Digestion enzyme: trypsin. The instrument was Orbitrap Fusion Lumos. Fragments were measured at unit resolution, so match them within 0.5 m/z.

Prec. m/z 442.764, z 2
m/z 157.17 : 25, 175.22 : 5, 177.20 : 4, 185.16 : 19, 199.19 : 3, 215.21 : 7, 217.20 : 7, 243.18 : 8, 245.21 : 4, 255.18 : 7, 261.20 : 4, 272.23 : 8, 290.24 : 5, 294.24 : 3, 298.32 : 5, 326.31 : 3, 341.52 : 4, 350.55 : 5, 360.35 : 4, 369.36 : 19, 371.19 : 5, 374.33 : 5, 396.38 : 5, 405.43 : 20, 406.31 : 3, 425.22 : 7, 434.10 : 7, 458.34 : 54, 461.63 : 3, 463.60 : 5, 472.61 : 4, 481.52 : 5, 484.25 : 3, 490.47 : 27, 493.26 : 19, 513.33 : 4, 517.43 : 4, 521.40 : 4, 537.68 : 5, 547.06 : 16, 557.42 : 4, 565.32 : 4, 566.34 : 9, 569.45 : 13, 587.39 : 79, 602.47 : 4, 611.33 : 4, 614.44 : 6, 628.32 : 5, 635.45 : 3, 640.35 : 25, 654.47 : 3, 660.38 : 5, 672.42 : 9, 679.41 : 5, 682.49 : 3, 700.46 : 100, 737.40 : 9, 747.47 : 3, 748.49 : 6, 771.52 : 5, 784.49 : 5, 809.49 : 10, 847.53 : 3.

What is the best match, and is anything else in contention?
ALLESVPR 99%

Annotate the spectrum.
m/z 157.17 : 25 a2 or y1-H2O, 175.22 : 5 y1, 177.20 : 4 unassigned, 185.16 : 19 b2, 199.19 : 3 unassigned, 215.21 : 7 unassigned, 217.20 : 7 unassigned, 243.18 : 8 unassigned, 245.21 : 4 unassigned, 255.18 : 7 y2-NH3, 261.20 : 4 unassigned, 272.23 : 8 y2, 290.24 : 5 unassigned, 294.24 : 3 unassigned, 298.32 : 5 b3, 326.31 : 3 unassigned, 341.52 : 4 unassigned, 350.55 : 5 unassigned, 360.35 : 4 unassigned, 369.36 : 19 unassigned, 371.19 : 5 y3, 374.33 : 5 unassigned, 396.38 : 5 unassigned, 405.43 : 20 unassigned, 406.31 : 3 unassigned, 425.22 : 7 unassigned, 434.10 : 7 unassigned, 458.34 : 54 y4, 461.63 : 3 unassigned, 463.60 : 5 unassigned, 472.61 : 4 unassigned, 481.52 : 5 unassigned, 484.25 : 3 unassigned, 490.47 : 27 unassigned, 493.26 : 19 unassigned, 513.33 : 4 unassigned, 517.43 : 4 unassigned, 521.40 : 4 unassigned, 537.68 : 5 unassigned, 547.06 : 16 unassigned, 557.42 : 4 unassigned, 565.32 : 4 unassigned, 566.34 : 9 unassigned, 569.45 : 13 y5-H2O, 587.39 : 79 y5, 602.47 : 4 unassigned, 611.33 : 4 unassigned, 614.44 : 6 unassigned, 628.32 : 5 unassigned, 635.45 : 3 unassigned, 640.35 : 25 unassigned, 654.47 : 3 unassigned, 660.38 : 5 unassigned, 672.42 : 9 unassigned, 679.41 : 5 unassigned, 682.49 : 3 unassigned, 700.46 : 100 y6, 737.40 : 9 unassigned, 747.47 : 3 unassigned, 748.49 : 6 unassigned, 771.52 : 5 unassigned, 784.49 : 5 unassigned, 809.49 : 10 unassigned, 847.53 : 3 unassigned.

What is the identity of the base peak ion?
The ion at m/z 700.46 is y6, corresponding to the last 6 residues (LESVPR), charge 1+.

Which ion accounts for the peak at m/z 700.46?
The peak at m/z 700.46 comes from y6, that is, the last 6 residues (LESVPR), charge 1+.

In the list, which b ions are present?
b2 and b3.